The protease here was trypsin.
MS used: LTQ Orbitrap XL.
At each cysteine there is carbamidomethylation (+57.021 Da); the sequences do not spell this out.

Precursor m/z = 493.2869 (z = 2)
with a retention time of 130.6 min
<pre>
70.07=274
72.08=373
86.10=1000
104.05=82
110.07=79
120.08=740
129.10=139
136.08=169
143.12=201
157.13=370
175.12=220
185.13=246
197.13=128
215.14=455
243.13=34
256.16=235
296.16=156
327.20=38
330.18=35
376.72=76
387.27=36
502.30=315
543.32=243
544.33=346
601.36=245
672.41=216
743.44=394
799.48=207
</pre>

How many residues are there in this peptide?
Residue count: 9.

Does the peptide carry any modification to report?
No modifications to list.

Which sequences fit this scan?
#1 ELAAVDVLR - 0.99

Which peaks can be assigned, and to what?
72.08 -> immonium V | 86.10 -> immonium L/I | 157.13 -> internal LA-CO | 175.12 -> y1+ | 185.13 -> internal LA | 215.14 -> a2+ | 243.13 -> b2+ | 256.16 -> internal LAA | 296.16 -> b3-H2O+ | 387.27 -> y3+ | 502.30 -> y4+ | 601.36 -> y5+ | 672.41 -> y6+ | 743.44 -> y7+